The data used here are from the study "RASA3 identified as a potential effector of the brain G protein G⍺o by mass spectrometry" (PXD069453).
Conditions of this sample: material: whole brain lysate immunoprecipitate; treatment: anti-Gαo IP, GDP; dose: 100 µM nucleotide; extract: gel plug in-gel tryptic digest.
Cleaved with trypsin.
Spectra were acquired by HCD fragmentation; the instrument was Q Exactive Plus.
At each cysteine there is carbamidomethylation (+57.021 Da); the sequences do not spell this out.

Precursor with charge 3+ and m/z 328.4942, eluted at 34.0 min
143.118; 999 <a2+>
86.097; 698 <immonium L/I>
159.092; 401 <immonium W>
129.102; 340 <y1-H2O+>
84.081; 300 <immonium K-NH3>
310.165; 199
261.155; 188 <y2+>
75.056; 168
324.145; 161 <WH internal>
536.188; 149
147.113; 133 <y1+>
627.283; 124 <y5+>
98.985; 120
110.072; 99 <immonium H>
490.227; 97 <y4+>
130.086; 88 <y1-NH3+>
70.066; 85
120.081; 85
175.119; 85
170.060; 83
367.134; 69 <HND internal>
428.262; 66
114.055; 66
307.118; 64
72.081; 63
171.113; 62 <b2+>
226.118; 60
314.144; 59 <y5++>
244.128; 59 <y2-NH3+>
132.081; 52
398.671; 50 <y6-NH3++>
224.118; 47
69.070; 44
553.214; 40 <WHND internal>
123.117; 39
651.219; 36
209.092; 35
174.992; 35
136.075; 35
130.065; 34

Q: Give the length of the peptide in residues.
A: Residues: 8.

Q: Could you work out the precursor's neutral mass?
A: The value is 982.461 Da, the product of (m/z − 1.00728) and 3.

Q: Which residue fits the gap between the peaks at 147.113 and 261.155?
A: The gap equals 114.042 and corresponds to asparagine (N), which has a residue mass of 114.043.

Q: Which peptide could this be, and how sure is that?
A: GIWHNDNK
Assignment confidence: 0.99

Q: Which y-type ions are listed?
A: y1, y2, y4 and y5.

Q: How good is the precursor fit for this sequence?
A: Referenced to the computed m/z of 328.4946, the error is -1.3 ppm.

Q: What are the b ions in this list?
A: b2.